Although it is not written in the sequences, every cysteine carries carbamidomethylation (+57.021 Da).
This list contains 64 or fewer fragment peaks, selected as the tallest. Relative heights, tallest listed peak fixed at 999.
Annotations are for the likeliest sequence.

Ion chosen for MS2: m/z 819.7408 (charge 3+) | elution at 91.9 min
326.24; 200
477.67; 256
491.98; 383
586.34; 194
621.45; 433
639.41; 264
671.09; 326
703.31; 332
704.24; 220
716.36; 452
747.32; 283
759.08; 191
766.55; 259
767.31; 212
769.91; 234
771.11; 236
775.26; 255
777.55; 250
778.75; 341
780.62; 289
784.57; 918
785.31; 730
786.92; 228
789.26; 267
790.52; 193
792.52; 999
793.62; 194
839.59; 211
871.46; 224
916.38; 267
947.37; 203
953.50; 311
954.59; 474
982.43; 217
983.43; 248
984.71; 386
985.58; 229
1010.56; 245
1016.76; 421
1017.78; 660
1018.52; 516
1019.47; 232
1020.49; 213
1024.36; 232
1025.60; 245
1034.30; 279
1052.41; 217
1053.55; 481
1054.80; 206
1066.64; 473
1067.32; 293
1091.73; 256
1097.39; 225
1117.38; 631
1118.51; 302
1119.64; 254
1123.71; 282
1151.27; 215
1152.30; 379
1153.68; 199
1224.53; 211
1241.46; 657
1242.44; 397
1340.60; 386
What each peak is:
m/z 326.24: y3
m/z 716.36: y6
m/z 982.43: y8
m/z 491.98: y8(2+)
m/z 1097.39: y9
m/z 1241.46: y11
m/z 621.45: y11(2+)
m/z 1340.60: y12
m/z 671.09: y12(2+)
m/z 703.31: b5
m/z 947.37: b7
m/z 1018.52: b8
m/z 871.46: b15(2+)
m/z 1016.76: b17(2+)
m/z 1066.64: b18(2+)
m/z 1123.71: b19(2+)
m/z 1152.30: b20(2+)
m/z 1224.53: y11-NH3
m/z 1019.47: b8 iso1
m/z 1242.44: y11 iso1
Candidate sequences:
* FR[Label:13C(6)15N(4)]EM[Oxidation]IPFAVVGSDHEYQVNGK[Label:13C(6)15N(2)] - very strong, 99%
Calculated monoisotopic mass: 2456.1913 Da; Precursor error: +3.8 ppm; Protein: Septin-9 (SEPTIN9, Q9UHD8); Position in protein: 491-511; Taxon: Homo sapiens; Precursor neutral mass: 2456.201 Da; Stretches of unproven order: F1-I5, P6-F7, G11-S12, H14-E15, Y16-Q17

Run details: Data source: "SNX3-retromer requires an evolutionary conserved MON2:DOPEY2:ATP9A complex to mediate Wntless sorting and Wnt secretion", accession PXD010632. In terms of species, the sample is from Homo sapiens. Protein digestion was performed with trypsin. Mass spectrometer LTQ Orbitrap Velos, fragmentation CID. Fragment tolerance: 0.5 m/z.